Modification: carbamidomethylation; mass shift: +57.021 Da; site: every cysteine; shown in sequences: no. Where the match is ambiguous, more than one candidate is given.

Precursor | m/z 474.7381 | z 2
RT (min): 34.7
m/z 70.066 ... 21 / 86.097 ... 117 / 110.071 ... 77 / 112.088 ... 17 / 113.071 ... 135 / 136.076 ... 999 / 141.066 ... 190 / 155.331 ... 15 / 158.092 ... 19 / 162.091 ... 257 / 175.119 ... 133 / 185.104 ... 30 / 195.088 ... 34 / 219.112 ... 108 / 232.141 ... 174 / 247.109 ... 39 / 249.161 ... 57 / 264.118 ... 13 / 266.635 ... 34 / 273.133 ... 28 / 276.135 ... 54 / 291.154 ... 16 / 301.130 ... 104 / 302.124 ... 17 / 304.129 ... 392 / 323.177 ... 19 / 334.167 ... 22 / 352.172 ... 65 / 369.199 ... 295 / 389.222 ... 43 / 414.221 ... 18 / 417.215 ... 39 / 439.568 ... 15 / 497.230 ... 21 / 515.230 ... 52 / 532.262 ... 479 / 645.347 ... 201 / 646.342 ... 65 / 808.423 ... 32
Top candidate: (+26)-GGYLYHGR
Estimated confidence: probable
Calculated monoisotopic mass: 947.4613 Da
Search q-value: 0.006
Taxon: Streptococcus pneumoniae
Ions assigned: imm(Y) = 136.076; y4 = 532.262; b3 = 304.129; y3 = 369.199; y5 = 645.347; b2 = 141.066; y2 = 232.141; a2 = 113.071; y1 = 175.119; imm(L/I) = 86.097; int. YH = 301.130; imm(H) = 110.071; y3-NH3 = 352.172; a3 = 276.135; b4 = 417.215; y4^2+ = 266.635; int. HG = 195.088; int. YH-CO = 273.133; y1-NH3 = 158.092; y5^2+ = 323.177; imm(R-NH3) = 112.088

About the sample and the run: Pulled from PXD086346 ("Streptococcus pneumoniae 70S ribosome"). Sample from Streptococcus pneumoniae TIGR4. The sample: strain: TIGR4; material: purified 70S ribosome; genotype: wild type; extract: in-gel trypsin digest, three gel slices. The protein sample was treated with trypsin for digestion. The instrument in this experiment was Q Exactive HF.